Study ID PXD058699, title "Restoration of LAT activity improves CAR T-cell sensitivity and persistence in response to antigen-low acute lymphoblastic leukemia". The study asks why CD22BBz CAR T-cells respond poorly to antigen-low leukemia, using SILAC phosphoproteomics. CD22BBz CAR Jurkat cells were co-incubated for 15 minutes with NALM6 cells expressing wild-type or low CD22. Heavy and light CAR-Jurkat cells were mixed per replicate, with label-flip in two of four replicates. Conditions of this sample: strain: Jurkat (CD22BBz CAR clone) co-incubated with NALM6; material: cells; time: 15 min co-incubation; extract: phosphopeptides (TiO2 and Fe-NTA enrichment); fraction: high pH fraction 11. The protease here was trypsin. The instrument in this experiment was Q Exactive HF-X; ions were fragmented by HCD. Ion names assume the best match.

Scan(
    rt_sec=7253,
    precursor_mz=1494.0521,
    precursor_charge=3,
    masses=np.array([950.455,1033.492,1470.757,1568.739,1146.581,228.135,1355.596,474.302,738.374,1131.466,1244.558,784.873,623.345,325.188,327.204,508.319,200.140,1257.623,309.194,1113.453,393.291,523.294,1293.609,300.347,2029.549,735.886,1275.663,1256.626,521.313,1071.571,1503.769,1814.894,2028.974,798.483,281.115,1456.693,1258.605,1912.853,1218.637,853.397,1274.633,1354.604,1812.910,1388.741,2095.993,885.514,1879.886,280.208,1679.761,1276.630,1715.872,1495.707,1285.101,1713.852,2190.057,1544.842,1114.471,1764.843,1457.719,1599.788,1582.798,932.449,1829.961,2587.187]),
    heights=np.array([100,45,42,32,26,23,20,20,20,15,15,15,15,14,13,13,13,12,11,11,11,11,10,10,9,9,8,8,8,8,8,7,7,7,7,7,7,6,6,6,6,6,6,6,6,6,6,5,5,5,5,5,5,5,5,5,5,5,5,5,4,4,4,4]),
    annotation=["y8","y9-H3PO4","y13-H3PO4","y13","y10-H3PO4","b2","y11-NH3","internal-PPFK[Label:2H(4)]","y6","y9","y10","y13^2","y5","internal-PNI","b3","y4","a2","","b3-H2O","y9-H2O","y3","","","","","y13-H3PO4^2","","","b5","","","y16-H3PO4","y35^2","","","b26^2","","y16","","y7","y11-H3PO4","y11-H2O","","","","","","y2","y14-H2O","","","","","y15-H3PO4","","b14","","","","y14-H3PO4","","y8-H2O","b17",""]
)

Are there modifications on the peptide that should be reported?
Yes. Mods: a SILAC label on K7, phosphorylation on T31 and a heavy SILAC label on R39.

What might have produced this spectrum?
QVVPPFK[Label:2H(4)]PNISGEFGLDNFDSQFTNEPVQLT[Phospho]PDDDDIVR[Label:13C(6)] - 99%

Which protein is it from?
Protein kinase C iota type (PRKCI, P41743), residues 534 to 572.